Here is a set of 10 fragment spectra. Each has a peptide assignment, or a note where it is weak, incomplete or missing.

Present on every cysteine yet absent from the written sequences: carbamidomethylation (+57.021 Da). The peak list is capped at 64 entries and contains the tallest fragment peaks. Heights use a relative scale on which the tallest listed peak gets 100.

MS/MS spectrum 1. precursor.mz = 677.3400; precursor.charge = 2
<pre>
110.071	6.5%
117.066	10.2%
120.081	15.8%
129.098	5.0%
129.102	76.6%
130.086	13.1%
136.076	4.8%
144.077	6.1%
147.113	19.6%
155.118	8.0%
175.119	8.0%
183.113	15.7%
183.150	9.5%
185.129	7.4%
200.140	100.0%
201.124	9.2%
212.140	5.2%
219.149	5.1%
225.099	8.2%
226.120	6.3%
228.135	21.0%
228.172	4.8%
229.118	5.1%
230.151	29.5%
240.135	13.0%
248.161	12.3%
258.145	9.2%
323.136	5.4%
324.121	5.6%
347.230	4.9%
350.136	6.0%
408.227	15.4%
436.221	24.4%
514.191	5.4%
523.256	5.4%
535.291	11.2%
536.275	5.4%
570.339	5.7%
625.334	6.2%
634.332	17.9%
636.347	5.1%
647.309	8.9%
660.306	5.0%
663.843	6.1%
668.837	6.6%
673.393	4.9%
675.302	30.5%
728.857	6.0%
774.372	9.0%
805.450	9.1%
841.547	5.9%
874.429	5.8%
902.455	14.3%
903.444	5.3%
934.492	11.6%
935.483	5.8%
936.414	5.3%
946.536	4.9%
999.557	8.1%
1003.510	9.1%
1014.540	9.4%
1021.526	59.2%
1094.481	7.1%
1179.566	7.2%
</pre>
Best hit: no confident match

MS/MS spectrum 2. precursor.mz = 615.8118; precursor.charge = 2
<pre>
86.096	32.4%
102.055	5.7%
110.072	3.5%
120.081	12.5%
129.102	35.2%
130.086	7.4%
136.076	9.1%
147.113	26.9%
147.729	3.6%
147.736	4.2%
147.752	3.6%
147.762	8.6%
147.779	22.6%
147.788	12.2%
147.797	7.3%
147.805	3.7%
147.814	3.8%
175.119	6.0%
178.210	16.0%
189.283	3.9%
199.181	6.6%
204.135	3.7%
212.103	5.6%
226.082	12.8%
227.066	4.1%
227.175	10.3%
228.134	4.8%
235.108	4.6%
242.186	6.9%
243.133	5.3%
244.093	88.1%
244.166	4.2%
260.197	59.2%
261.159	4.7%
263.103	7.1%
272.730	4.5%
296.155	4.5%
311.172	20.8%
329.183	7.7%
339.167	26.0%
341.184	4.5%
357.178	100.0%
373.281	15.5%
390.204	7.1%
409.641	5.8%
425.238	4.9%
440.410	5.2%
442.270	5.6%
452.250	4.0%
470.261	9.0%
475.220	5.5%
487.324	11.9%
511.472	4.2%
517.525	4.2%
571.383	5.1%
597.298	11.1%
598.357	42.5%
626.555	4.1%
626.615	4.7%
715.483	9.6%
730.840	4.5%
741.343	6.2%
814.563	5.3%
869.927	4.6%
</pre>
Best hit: KY[Phospho]LEENILK isolated at M+1
Posterior probability: 0.98
Mods: phosphorylation on Y2
Bond coverage: 4 of 8
Order taken from the database: K1-E5
Annotated peaks:
86.096: immonium L/I
102.055: immonium E
129.102: y1-H2O
130.086: y1-NH3
136.076: immonium Y
147.113: y1
242.186: y2-H2O
244.166: y4++
260.197: y2
339.167: internal ENI-H2O
357.178: internal ENI
373.281: y3
470.261: internal ENIL
487.324: y4
598.357: y5-H2O

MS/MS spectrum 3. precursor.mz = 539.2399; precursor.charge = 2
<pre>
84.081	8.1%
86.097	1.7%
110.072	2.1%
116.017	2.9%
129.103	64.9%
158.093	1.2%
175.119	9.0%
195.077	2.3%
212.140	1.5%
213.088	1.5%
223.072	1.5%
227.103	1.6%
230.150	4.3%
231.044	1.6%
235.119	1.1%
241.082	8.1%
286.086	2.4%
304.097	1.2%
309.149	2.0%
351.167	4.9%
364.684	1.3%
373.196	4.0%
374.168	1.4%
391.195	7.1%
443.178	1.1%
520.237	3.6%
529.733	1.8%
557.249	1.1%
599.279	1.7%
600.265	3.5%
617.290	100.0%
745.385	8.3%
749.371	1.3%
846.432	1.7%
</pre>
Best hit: not identified

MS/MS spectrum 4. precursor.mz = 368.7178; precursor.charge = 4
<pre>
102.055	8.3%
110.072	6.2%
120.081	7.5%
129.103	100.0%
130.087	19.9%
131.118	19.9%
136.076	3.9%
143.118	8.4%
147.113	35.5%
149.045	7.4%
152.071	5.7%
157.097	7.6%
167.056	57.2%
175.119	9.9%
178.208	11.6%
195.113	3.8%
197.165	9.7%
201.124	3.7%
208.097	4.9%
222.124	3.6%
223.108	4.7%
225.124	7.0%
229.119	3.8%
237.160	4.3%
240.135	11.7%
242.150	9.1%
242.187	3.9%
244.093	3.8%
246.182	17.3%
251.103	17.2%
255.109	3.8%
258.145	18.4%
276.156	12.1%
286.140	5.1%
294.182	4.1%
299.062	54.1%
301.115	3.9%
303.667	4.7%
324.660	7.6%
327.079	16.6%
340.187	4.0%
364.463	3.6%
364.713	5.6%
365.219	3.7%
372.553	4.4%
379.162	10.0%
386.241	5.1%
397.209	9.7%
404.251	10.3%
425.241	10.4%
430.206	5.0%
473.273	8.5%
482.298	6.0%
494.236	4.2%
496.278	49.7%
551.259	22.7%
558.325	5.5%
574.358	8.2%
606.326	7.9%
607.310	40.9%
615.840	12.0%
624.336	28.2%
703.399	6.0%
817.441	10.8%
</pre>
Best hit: unknown

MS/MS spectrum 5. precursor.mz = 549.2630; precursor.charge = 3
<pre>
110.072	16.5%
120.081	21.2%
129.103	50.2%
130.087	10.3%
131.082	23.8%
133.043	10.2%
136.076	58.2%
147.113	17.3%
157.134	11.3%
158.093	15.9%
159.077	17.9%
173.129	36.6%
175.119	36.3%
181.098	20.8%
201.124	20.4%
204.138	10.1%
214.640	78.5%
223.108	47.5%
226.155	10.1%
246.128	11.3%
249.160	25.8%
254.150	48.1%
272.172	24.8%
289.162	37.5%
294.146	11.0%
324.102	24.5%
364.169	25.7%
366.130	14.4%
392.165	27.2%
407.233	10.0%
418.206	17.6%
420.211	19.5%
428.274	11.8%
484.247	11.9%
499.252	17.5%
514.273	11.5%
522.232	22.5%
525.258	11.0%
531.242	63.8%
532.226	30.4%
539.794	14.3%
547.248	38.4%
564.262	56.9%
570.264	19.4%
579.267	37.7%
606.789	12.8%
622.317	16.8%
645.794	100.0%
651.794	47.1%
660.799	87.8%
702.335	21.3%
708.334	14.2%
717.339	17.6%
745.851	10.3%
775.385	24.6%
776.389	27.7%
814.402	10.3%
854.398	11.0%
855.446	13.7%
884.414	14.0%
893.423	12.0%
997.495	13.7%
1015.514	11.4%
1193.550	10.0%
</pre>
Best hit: not identified

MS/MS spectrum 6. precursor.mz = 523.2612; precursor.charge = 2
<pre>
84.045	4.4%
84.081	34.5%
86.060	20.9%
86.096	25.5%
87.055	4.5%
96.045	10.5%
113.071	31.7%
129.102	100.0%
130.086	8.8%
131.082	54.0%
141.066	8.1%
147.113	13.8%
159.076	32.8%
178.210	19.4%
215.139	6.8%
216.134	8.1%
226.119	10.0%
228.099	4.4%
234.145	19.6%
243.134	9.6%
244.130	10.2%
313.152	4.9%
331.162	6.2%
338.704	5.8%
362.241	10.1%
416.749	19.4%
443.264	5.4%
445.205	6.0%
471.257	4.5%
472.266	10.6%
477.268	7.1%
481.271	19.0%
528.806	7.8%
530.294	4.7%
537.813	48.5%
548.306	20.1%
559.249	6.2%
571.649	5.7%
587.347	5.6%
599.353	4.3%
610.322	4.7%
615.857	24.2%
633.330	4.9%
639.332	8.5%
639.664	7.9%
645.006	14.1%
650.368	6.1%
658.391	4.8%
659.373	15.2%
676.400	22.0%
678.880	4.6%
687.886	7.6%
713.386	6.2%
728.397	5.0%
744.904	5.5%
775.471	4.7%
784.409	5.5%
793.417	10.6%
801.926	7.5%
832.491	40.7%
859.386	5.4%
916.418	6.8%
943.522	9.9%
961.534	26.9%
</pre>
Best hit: unidentified

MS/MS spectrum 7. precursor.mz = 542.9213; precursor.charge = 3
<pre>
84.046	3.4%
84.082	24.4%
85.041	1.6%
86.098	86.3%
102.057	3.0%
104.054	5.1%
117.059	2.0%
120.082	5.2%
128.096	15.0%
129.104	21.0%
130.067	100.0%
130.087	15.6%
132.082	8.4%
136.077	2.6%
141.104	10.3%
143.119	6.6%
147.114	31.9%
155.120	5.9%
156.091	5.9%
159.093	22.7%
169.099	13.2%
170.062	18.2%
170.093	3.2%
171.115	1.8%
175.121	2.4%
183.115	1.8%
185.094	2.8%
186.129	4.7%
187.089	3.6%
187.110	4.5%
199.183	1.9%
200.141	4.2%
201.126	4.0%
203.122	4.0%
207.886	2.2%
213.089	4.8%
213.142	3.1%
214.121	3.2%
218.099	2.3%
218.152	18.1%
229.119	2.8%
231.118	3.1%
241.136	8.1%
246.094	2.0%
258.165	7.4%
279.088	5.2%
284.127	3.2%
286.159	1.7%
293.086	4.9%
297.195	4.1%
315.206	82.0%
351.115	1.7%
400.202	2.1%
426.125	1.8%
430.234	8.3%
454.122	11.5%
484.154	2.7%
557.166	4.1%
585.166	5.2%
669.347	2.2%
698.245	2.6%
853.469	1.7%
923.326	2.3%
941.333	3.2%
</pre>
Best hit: none found

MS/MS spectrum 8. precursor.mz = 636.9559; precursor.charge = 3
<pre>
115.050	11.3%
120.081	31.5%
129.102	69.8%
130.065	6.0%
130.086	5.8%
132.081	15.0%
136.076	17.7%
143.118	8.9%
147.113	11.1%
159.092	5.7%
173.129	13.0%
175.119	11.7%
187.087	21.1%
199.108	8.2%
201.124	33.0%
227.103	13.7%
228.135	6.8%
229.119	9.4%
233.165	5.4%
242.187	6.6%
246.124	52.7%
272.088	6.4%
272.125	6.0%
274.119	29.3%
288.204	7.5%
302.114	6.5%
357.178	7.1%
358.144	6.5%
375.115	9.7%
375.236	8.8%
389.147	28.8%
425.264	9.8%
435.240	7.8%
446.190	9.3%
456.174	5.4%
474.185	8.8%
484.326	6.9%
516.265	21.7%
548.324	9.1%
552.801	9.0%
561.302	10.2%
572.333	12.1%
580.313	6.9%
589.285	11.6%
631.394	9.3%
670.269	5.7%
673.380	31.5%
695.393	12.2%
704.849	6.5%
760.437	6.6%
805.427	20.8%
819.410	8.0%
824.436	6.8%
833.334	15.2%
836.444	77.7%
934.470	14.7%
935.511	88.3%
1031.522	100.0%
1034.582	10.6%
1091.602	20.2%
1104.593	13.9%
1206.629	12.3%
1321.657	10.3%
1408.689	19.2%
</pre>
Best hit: none found

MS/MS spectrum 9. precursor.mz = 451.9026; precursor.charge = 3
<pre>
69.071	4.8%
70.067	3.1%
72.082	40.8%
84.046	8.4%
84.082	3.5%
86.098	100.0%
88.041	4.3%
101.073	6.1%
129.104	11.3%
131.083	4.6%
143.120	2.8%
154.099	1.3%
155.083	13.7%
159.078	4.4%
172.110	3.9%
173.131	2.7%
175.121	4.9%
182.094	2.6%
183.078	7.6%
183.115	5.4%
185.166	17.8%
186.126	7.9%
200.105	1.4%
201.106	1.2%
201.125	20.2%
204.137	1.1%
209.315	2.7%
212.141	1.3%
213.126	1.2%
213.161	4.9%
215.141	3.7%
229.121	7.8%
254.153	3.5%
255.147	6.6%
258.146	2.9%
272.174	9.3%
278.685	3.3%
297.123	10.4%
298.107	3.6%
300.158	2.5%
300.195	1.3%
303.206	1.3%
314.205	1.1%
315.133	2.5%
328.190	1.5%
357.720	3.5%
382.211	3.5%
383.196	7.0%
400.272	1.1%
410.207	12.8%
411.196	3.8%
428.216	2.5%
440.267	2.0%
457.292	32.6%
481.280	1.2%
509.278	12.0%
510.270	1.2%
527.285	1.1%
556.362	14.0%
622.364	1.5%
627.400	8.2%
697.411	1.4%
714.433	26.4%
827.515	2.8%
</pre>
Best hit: unidentified

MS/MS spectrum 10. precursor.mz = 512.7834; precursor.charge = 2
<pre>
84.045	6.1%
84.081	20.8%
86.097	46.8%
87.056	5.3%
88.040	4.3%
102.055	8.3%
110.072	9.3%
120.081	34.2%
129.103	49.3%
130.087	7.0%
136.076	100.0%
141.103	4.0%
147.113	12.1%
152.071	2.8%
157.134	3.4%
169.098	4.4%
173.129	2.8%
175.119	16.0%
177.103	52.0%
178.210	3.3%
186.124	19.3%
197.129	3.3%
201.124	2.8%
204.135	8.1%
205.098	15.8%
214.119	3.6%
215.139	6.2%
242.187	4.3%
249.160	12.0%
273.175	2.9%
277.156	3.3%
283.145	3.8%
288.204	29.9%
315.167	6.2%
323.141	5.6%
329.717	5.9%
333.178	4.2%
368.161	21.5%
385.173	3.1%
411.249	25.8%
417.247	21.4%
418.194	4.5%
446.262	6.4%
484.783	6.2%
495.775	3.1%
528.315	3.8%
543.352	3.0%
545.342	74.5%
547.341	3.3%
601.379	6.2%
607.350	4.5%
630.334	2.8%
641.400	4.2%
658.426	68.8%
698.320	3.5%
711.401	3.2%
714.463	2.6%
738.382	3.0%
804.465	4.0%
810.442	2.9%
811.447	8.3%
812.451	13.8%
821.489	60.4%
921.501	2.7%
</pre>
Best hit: KIAS[Phospho]KGVGGK
Posterior probability: 0.99
Mods: phosphorylation on S4
Bond coverage: 6 of 9
Order taken from the database: K1-I2, A3-S4, V7-G8
Annotated peaks:
84.081: immonium K-NH3
86.097: immonium L/I
129.103: y1-H2O
130.087: y1-NH3
147.113: y1
186.124: y2-H2O
204.135: y2
214.119: internal GVG
242.187: b2
273.175: y6++
333.178: b6++
417.247: y5
528.315: y6-NH3
545.342: y6

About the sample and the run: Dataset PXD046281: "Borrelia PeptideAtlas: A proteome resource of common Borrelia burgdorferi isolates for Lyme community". Species: Borreliella burgdorferi. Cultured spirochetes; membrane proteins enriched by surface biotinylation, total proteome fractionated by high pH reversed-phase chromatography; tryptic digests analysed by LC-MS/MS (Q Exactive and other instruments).